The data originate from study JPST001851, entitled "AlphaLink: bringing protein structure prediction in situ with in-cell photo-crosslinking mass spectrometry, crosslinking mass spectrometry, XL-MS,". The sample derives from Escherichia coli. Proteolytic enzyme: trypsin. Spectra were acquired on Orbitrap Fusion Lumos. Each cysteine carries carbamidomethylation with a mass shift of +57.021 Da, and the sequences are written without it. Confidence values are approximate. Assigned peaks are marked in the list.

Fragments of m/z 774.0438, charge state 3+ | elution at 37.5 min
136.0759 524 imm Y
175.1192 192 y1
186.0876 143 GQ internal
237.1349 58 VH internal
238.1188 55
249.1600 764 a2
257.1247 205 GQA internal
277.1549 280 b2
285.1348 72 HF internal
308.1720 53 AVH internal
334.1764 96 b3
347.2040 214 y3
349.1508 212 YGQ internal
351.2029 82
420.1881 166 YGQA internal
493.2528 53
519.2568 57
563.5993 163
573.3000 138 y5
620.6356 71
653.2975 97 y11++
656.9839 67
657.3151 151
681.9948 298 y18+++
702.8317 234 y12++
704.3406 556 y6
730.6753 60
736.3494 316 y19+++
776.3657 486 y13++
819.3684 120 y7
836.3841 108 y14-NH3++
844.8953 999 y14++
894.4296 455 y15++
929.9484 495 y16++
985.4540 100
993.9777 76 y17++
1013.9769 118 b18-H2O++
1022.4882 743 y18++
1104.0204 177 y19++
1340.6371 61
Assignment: IYGQAVHFVNTRDDMPEATR [near certain]
Modifications: none
Theoretical neutral mass: 2319.1066 Da
Bond coverage: 14 of 19
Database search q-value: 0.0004
Source protein: LPS-assembly protein LptD (lptD, Q8XA13)
Species: Escherichia coli
Neutral mass: 2319.110 Da